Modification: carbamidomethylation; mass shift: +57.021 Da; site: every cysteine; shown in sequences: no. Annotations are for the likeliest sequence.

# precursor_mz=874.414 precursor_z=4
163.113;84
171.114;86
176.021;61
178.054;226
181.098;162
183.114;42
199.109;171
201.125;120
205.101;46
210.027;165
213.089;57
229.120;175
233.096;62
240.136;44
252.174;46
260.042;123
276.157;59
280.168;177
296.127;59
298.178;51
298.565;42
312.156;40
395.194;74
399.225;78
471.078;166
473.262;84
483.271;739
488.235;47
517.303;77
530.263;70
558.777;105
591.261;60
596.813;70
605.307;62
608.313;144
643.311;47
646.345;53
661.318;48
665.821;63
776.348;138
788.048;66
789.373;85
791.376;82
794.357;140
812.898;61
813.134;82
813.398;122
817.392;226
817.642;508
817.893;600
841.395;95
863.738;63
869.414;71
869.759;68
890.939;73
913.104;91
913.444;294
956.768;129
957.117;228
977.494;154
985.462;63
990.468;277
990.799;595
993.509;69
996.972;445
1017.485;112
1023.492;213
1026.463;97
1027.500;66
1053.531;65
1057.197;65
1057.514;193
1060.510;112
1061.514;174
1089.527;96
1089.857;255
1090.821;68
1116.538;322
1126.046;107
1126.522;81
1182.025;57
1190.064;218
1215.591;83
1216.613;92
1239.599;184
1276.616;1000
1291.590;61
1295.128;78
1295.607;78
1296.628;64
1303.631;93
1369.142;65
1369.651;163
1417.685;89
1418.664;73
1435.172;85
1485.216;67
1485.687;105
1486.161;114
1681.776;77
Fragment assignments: -
Suggested sequence: no confident match
Neutral mass: 3493.627 Da

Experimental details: Taxonomy: Homo sapiens. GFP-Trap pull-down of eYFP-ATZ from cross-linked Huh7.5 lysates; on-bead reduction, alkylation (chloroacetamide) and trypsin digestion; C18 desalting; nanoLC (PepMap C18 50 cm, 180 min) with DDA CID on Orbitrap Fusion or Q Exactive HF. The sample: strain: Huh7.5; material: hepatoma cells; treatment: transfected with eYFP-ATZ; extract: GFP-Trap pull-down of eYFP-ATZ. The digestion used trypsin. Peptides were fragmented with HCD.